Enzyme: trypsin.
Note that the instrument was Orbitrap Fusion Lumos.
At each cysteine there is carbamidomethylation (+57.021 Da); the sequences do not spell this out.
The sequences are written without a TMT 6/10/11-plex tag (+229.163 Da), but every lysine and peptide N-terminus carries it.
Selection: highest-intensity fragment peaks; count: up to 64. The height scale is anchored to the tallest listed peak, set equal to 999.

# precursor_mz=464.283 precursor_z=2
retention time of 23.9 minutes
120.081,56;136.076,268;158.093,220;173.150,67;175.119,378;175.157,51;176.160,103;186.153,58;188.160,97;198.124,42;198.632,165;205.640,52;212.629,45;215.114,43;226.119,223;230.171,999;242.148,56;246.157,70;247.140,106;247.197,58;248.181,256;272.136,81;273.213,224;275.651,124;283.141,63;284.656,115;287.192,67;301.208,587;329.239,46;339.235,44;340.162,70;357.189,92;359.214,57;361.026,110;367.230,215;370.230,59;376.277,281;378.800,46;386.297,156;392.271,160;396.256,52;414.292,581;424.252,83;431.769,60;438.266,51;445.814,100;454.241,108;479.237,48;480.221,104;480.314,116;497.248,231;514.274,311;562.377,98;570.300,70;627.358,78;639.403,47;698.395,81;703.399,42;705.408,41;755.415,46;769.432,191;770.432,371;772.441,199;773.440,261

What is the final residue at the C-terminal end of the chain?
Arginine, symbol R.

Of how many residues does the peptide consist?
Its length is 7 residues.

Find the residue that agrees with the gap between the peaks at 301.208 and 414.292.
The interval measures 113.084 and matches leucine or isoleucine (L/I), residue mass 113.084.

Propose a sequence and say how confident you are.
AIPQGGR
Probability correct: 95%

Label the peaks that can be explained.
158.093,y1-NH3
175.119,y1
215.114,y2-NH3
230.171,intact tag
272.136,y3-NH3
273.213,a1
283.141,internal-PQG
301.208,b1
340.162,internal-PQGG
386.297,a2
414.292,b2
497.248,y5-NH3
514.274,y5
627.358,y6
639.403,b4

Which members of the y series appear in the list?
y1, y5 and y6.

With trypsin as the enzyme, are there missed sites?
No missed sites.

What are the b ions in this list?
b1, b2 and b4.